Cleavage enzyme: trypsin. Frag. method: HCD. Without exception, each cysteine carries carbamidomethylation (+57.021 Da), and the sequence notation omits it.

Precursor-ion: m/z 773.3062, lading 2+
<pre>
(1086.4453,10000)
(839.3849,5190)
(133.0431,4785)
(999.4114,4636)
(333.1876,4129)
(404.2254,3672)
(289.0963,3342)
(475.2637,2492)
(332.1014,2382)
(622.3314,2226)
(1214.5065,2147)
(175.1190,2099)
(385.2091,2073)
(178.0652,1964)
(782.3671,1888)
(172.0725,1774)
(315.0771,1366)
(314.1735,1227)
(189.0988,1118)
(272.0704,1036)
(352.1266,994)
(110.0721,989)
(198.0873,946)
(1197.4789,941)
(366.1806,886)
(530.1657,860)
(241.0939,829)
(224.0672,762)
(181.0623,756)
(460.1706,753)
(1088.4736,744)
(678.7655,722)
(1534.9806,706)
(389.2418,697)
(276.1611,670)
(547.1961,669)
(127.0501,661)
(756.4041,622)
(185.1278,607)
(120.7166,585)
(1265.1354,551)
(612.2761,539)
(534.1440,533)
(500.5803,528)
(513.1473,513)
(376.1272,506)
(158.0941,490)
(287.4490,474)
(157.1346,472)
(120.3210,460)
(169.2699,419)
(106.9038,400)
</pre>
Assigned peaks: 133.0431 = Imm-C(cam), 158.0941 = y1-NH3, 172.0725 = b2, 175.1190 = y1, 289.0963 = internal CQ, 315.0771 = b3-NH3, 332.1014 = b3, 333.1876 = y3, 376.1272 = internal CQS, 404.2254 = y4, 475.2637 = y5, 530.1657 = b5-NH3, 547.1961 = b5, 622.3314 = y6, 678.7655 = y12-H2O^2, 782.3671 = y7, 839.3849 = y8, 999.4114 = y9, 1086.4453 = y10, 1197.4789 = y11-NH3, 1214.5065 = y11
Assignment: GNCQSCGCFAAGTR
Confidence: secure, 99%
Competing matches: -
PTMs: only the fixed ones; Elemental formula: C58H92N22O22S3; Calculated monoisotopic mass: 1544.5919 Da; Precursor mass error: +3.9 ppm; Explained intensity: 70%; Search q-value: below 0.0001; Neutral mass: 1544.598 Da; Stretches of unproven order: G1-N2, G12-T13